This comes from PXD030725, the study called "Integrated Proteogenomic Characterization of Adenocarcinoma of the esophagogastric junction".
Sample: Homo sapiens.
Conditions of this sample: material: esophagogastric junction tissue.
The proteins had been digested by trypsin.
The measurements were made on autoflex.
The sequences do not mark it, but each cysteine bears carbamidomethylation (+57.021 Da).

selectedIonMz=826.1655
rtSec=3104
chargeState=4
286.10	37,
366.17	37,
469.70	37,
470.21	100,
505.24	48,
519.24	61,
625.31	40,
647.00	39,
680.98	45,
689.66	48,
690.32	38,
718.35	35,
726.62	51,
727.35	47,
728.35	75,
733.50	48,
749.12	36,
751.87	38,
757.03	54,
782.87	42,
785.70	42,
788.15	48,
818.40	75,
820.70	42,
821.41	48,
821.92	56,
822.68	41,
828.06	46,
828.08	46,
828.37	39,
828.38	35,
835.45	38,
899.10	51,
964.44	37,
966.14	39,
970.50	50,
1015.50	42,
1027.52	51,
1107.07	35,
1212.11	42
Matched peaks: {"y7": 835.45, "b8^2": 469.70, "b9^2 +V": 519.24, "b11^2 +VL": 625.31, "b18^3": 689.66, "b19^3 +L": 727.35, "b24^3": 899.10}
Putative IDs: {"HYTGHQDVVVLDHAYHGHLSSLIDISPYK": "90%"}
Modifications: none | Precursor mass error: +0.4 ppm | Share of listed intensity explained: 17% | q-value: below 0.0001